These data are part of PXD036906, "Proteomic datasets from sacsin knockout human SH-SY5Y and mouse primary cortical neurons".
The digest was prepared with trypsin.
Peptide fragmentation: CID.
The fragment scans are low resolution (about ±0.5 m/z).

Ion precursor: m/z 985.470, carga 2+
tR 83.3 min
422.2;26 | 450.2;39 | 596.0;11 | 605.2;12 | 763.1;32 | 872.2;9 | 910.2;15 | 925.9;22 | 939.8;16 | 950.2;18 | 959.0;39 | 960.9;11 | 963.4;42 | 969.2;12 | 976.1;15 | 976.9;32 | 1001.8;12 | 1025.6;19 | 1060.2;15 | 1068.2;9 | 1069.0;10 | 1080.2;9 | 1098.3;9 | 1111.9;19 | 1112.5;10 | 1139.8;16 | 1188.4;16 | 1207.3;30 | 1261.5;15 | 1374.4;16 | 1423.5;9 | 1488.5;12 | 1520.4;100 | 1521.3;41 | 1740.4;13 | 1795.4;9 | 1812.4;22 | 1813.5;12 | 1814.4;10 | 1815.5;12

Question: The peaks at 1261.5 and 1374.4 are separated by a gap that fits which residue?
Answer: Observed difference: 112.9. Matching residue: leucine or isoleucine (L/I). Residue mass: 113.1.

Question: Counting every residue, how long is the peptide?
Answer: A total of 14 residues.

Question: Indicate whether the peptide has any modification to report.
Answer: Yes. To report: a TMT 6/10/11-plex tag on the N-terminus and carbamidomethylation on C13.

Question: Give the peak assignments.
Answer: 596.0 = y4, 872.2 = y6, 1060.2 = y8, 1207.3 = y9, 1423.5 = y11, 1520.4 = y12, 450.2 = b2, 763.1 = b5, 910.2 = b6, 1098.3 = b8, 1261.5 = b9, 1374.4 = b10, 1488.5 = b11, 1795.4 = b13, 1080.2 = b8-H2O, 422.2 = a2, 969.2 = a7, 976.1 = parent-H2O++, 1521.3 = y12 isotope

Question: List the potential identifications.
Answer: (+229.16)-GYPSEFSTYLNFC(+57.02)R - 99%

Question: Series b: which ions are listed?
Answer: b2, b5, b6, b8, b9, b10, b11 and b13.